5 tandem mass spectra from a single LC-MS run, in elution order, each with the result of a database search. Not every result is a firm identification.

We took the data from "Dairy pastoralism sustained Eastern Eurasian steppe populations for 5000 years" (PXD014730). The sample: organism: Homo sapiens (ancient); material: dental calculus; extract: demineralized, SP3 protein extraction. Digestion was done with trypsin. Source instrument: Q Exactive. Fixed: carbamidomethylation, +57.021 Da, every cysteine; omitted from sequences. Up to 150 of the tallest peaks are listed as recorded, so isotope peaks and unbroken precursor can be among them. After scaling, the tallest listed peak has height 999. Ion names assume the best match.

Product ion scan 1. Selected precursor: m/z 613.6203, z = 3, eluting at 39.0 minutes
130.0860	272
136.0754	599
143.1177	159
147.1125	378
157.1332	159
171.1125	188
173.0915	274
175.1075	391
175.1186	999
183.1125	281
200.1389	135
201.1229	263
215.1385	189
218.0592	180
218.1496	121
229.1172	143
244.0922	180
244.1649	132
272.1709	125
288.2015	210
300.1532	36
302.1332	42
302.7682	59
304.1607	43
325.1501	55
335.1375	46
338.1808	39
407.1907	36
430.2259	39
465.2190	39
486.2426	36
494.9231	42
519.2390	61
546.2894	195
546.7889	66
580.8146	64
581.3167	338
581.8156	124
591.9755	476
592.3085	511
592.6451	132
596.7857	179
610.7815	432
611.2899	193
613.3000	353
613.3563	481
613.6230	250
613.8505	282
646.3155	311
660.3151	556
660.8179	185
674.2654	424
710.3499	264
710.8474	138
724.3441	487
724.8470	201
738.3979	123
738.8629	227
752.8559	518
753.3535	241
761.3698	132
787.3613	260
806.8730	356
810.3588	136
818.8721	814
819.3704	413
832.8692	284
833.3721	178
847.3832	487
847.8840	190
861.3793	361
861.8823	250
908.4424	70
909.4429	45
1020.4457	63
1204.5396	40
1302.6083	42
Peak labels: y2 (175.1075), y3 (335.1375), b5 (674.2654), b7++ (465.2190), b9++ (610.7815), b10++ (660.3151), b11++ (724.3441), b12++ (752.8559), b13++ (832.8692), b14++ (861.3793), b10-NH3 (1302.6083), Imm-Y (136.0754), b10++ isotope (660.8179), b11++ isotope (724.8470), b12++ isotope (753.3535), b13++ isotope (833.3721), b14++ isotope (861.8823)
Best match: CQNRDVRQYVQGCGV - fairly confident, 95%
Neutral mass: 1837.839 Da

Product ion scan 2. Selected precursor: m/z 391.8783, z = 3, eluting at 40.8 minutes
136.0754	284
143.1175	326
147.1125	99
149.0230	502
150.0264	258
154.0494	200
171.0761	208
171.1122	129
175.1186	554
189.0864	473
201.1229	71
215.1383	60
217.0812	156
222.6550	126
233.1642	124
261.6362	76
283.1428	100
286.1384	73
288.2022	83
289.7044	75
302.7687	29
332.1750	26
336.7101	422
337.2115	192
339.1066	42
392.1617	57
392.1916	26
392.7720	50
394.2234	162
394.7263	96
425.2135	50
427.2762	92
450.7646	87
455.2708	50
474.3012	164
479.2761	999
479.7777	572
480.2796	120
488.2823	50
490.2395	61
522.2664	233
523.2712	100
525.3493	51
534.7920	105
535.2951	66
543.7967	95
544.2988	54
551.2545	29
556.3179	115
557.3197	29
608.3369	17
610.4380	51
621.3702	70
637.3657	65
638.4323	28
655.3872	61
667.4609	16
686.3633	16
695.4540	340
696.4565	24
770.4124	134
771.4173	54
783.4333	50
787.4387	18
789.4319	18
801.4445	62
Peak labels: y1 (175.1186), y3++ (222.6550), y5++ (336.7101), y6 (787.4387), y6++ (394.2234), y7++ (450.7646), y8++ (479.2761), y9++ (543.7967), b2 (217.0812), y3-NH3 (427.2762), y4-NH3 (556.3179), y5-NH3 (655.3872), y6-NH3 (770.4124), y9-H2O++ (534.7920), a2 (189.0864), int. GL-CO (143.1175), int. GL (171.1122), int. GLD (286.1384), y5++ isotope (337.2115), y6++ isotope (394.7263), y8++ isotope (479.7777), y8++ 2nd isotope (480.2796), y9-H2O++ isotope (535.2951), y9++ isotope (544.2988), y4-NH3 isotope (557.3197), y6-NH3 isotope (771.4173)
Best match: SEGLDVELRR - confident, 99%
Neutral mass: 1172.613 Da

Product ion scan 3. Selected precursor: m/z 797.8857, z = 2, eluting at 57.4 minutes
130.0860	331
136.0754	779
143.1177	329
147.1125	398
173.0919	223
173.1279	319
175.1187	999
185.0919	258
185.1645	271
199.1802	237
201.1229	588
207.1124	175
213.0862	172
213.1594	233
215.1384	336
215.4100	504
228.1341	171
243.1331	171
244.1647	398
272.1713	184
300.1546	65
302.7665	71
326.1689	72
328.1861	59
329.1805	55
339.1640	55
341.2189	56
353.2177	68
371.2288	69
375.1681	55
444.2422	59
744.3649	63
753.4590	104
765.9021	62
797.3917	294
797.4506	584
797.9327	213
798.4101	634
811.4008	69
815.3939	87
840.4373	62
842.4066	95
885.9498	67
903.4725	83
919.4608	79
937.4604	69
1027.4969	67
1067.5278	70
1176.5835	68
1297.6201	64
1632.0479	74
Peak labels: -
Best match: not identified
Neutral mass: 1593.757 Da

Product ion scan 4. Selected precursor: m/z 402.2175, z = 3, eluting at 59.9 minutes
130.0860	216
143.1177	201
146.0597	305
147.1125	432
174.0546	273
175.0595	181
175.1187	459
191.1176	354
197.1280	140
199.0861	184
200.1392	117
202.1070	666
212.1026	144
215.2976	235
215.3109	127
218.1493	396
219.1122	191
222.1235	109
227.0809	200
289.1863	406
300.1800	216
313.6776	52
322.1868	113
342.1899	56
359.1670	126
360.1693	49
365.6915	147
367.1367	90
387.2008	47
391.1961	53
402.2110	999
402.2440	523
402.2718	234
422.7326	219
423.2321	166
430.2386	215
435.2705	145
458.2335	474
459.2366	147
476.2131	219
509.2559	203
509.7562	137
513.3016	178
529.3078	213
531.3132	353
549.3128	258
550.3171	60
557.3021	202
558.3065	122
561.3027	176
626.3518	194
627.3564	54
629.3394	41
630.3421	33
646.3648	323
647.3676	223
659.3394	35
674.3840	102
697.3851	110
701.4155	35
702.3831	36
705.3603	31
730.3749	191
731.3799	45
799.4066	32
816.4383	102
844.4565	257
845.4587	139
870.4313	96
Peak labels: -
Best match: not identified
Neutral mass: 1203.631 Da
Part of the spectrum fits: DRSVVPNIFR (3+), giving y1 (175.1187), y2 (322.1868), b3 (359.1670), y3 (435.2705), b4 (458.2335), y4 (549.3128), b5 (557.3021), y5 (646.3648)

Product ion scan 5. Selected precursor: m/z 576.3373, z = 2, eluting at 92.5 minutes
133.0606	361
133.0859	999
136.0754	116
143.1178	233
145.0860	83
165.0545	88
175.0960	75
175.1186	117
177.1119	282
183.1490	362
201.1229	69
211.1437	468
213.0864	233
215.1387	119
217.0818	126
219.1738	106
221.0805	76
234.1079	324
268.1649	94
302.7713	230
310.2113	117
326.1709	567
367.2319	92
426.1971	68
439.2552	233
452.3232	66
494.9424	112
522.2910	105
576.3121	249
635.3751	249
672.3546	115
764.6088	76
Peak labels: -
Best match: no peptide assigned
Neutral mass: 1150.660 Da